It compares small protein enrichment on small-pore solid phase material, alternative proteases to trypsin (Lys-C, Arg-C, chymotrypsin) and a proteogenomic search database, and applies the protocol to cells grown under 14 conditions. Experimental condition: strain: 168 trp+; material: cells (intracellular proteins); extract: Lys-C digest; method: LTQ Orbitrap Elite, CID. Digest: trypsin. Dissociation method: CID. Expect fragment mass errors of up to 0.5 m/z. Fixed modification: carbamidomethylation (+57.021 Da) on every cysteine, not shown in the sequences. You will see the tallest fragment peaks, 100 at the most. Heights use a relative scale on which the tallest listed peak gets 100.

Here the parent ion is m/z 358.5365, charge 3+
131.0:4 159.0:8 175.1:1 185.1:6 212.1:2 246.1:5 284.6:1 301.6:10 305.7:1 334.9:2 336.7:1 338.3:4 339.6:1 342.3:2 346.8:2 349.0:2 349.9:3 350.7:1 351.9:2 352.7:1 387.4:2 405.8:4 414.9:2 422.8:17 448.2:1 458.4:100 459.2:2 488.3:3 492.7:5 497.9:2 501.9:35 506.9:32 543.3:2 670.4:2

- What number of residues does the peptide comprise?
  It contains 10 residues.

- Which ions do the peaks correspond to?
  - y2, 246.1
- y4, 488.3
- y6^2, 387.4
- y7^2, 422.8
- y8^2, 458.4
- y9^2, 501.9
- b2, 159.0
- b3-H2O, 212.1
- b8-H2O^2, 405.8
- a2, 131.0

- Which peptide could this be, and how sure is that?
  1. ASAAERLEVK (very high, 99%)